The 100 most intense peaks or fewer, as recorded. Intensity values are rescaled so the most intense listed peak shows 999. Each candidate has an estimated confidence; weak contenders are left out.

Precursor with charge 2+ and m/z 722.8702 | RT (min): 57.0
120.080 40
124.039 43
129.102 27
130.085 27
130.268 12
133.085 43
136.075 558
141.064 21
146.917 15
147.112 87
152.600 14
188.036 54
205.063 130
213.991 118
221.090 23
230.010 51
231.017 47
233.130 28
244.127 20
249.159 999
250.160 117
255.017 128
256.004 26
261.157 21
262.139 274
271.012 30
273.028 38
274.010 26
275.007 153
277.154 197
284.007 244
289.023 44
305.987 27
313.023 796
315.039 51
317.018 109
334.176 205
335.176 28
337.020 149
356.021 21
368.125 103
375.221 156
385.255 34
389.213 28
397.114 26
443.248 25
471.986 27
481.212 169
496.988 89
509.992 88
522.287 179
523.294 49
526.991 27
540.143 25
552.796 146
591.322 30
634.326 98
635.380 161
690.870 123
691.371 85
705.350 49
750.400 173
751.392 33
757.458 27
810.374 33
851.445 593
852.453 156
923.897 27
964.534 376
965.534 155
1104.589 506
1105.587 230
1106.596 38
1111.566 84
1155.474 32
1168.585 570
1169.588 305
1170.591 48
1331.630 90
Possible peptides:
1. LYGM[Oxidation]ITDLFIDK	0.99
Modified residues: oxidation on M4
Chemical formula: C67H105N13O20S
Monoisotopic mass: 1443.7320 Da
Precursor error: -4.2 ppm
Bonds covered: 11 of 11
Protein: BBSome complex member BBS7 (BBS7, Q8IWZ6)
Protein positions: 670-681
Measured neutral mass: 1443.726 Da
Assigned peaks:
120.08  immonium F
129.10  y1-H2O
130.09  y1-NH3
136.08  immonium Y
147.11  y1
205.06  internal GM[Oxidation]
221.09  internal YG
244.13  y2-H2O
249.16  a2
250.16  a2 M+1
261.16  internal LF
262.14  y2
277.15  b2
334.18  b3
368.13  internal YGM[Oxidation]
375.22  y3
443.25  internal ITDL
481.21  b4
522.29  y4
523.29  y4 M+1
635.38  y5
690.87  prec-CH4SO 2+
691.37  prec-CH4SO 2+ M+1
750.40  y6
810.37  b7
851.45  y7
852.45  y7 M+1
964.53  y8
965.53  y8 M+1
1104.59  y10-CH4SO
1105.59  y10-CH4SO M+1
1106.60  y10-CH4SO M+2
1111.57  y9
1168.59  y10
1169.59  y10 M+1
1170.59  y10 M+2
1331.63  y11

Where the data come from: The sample comes from Homo sapiens. Digestion enzyme: trypsin. Fragmentation type: HCD.